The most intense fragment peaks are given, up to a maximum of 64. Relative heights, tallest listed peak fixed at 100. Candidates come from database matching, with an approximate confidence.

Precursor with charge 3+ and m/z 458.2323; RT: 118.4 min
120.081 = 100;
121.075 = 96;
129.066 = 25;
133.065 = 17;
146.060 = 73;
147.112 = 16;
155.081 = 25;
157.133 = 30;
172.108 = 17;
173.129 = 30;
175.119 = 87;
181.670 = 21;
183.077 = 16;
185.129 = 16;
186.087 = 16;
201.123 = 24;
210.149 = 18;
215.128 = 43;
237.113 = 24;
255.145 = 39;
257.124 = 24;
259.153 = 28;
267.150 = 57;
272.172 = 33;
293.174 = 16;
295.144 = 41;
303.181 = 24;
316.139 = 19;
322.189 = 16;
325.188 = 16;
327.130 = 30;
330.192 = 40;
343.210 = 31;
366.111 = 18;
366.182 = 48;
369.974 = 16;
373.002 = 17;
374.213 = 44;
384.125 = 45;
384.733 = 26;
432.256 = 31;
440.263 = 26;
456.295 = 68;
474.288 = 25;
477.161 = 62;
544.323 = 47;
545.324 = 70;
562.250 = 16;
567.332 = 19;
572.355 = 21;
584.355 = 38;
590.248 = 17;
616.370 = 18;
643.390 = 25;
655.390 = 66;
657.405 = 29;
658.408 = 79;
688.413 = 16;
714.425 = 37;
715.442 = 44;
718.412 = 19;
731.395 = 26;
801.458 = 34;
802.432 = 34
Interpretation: C[+57.0215]MGGAIQAQLAPR
ID confidence: near certain
Lower-ranked matches: none close
Modifications: carbamidomethylation on C1
Chemical formula: C56H97N19O17S2
Share of listed intensity explained: 24%
Cleavages seen: 8 of 12
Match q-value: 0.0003
Protein's organism: Mycobacterium tuberculosis
Measured neutral mass: 1371.675 Da
Residues whose order the peaks leave open: C1-A5
Fragment matches:
120.081 = 100 <?>;
121.075 = 96 <?>;
129.066 = 25 <?>;
133.065 = 17 <?>;
146.060 = 73 <?>;
147.112 = 16 <?>;
155.081 = 25 <?>;
157.133 = 30 <?>;
172.108 = 17 <y3++>;
173.129 = 30 <?>;
175.119 = 87 <y1>;
181.670 = 21 <?>;
183.077 = 16 <?>;
185.129 = 16 <?>;
186.087 = 16 <int(GGA)>;
201.123 = 24 <?>;
210.149 = 18 <?>;
215.128 = 43 <?>;
237.113 = 24 <?>;
255.145 = 39 <y2-NH3>;
257.124 = 24 <?>;
259.153 = 28 <?>;
267.150 = 57 <?>;
272.172 = 33 <y2>;
293.174 = 16 <?>;
295.144 = 41 <?>;
303.181 = 24 <?>;
316.139 = 19 <?>;
322.189 = 16 <?>;
325.188 = 16 <?>;
327.130 = 30 <?>;
330.192 = 40 <?>;
343.210 = 31 <y3>;
366.111 = 18 <?>;
366.182 = 48 <?>;
369.974 = 16 <?>;
373.002 = 17 <?>;
374.213 = 44 <?>;
384.125 = 45 <?>;
384.733 = 26 <?>;
432.256 = 31 <?>;
440.263 = 26 <y8-NH3++>;
456.295 = 68 <y4>;
474.288 = 25 <?>;
477.161 = 62 <b5>;
544.323 = 47 <?>;
545.324 = 70 <?>;
562.250 = 16 <a6>;
567.332 = 19 <y5-NH3>;
572.355 = 21 <?>;
584.355 = 38 <y5>;
590.248 = 17 <b6>;
616.370 = 18 <?>;
643.390 = 25 <?>;
655.390 = 66 <y6>;
657.405 = 29 <?>;
658.408 = 79 <?>;
688.413 = 16 <?>;
714.425 = 37 <?>;
715.442 = 44 <?>;
718.412 = 19 <?>;
731.395 = 26 <?>;
801.458 = 34 <?>;
802.432 = 34 <?>

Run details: Material from Mycobacterium tuberculosis H37Rv was analysed. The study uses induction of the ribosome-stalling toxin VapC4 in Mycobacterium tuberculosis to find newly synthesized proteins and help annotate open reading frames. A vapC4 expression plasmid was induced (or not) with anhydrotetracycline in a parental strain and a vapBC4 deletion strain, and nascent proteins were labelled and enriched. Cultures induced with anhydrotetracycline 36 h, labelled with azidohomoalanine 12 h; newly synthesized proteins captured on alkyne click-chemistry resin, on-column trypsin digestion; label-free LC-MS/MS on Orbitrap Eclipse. Protease: trypsin. The data come from Orbitrap Eclipse.